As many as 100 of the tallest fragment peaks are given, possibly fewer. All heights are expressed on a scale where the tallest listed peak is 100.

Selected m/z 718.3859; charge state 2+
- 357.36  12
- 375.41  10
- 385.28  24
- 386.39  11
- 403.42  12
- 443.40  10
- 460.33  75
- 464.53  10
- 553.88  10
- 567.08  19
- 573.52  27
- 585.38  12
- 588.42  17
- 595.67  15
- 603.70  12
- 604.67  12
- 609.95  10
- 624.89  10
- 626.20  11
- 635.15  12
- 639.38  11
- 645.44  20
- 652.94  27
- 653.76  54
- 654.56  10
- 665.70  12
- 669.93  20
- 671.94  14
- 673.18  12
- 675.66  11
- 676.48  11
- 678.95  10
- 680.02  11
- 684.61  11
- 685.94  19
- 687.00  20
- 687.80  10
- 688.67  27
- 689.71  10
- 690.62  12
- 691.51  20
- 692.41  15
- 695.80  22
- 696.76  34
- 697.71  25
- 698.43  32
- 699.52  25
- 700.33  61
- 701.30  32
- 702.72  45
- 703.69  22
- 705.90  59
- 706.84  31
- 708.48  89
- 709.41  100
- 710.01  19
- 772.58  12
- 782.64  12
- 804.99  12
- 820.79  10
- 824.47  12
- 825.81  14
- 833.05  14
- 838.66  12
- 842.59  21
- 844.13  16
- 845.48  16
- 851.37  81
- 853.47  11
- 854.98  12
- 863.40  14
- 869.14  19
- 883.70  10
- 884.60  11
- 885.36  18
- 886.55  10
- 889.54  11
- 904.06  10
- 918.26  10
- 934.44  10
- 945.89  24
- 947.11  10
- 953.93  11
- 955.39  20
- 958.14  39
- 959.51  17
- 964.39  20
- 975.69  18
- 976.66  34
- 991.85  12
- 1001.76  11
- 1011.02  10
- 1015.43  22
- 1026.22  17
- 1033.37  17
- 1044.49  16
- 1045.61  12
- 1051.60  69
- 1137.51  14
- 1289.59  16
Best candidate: LDGVSIMFIGQQK
Probability: 99%
Modifications: none
Molecular formula: C64H106N16O19S
Bond coverage: 6 of 12
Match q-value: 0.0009
Measured neutral mass: 1434.757 Da
Peak annotations:
709.41	prec-H2O++
851.37	y7
460.33	y4
1051.60	y9
976.66	b9
698.43	b7-H2O
573.52	y5
385.28	b4
845.48	b8-H2O
1289.59	b12
863.40	b8
357.36	a4
403.42	y3
585.38	b6

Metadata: Species listed for the study: Bathymodiolus thermophilus and Bathymodiolus azoricus. Experimental condition: material: gill tissue. Digestion of the proteins employed trypsin. Fragments were measured at unit resolution, so match them within 0.5 m/z.